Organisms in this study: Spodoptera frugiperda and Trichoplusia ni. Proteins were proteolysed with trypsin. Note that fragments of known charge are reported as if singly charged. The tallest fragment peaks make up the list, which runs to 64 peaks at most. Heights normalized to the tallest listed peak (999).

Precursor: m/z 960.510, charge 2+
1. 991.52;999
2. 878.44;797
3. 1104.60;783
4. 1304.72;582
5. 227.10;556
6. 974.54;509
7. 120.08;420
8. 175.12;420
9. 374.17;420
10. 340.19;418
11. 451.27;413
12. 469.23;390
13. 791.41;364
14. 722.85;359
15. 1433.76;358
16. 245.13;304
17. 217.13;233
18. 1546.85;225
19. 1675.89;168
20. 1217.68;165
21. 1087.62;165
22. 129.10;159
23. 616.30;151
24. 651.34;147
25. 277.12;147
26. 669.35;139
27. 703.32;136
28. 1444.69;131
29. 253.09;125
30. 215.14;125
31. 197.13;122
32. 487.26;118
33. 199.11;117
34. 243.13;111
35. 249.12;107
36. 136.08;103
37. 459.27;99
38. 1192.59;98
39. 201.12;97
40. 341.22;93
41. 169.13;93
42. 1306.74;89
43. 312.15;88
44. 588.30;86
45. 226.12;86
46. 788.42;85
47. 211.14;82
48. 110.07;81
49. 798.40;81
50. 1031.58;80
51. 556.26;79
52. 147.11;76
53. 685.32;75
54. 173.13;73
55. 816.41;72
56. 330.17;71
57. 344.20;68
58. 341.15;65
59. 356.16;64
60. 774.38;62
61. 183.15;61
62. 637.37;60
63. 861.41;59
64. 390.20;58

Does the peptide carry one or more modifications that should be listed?
Nope.

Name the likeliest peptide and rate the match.
FPELESLIISPQDYIR
How sure: 0.99

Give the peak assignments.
{"991.52": "y_8", "878.44": "y_7", "1104.60": "y_9", "1304.72": "y_11", "227.10": "int PE", "120.08": "immonium F", "175.12": "y_1", "374.17": "b_3", "340.19": "int PEL", "451.27": "y_3", "469.23": "int PELE", "791.41": "y_6", "1433.76": "y_12", "245.13": "b_2", "217.13": "a_2", "1546.85": "y_13", "1675.89": "y_14", "1217.68": "y_10", "616.30": "b_5", "669.35": "int PELESL", "215.14": "int EL-28", "487.26": "b_4", "199.11": "int PE-28", "243.13": "int EL", "136.08": "immonium Y", "201.12": "int SL", "312.15": "int LES-18", "588.30": "a_5", "226.12": "int PQ", "788.42": "a_7", "798.40": "b_7-18", "556.26": "int PELES", "685.32": "b_6-18", "173.13": "int SL-28", "816.41": "b_7", "330.17": "int LES", "341.15": "int PQD", "356.16": "b_3-18", "774.38": "y_6-17", "861.41": "y_7-17"}

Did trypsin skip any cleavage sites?
None present.

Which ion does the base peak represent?
m/z 991.52 is assigned as y_8, that is, the last 8 residues (ISPQDYIR), charge 1+.

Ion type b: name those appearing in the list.
b2, b3, b4, b5 and b7.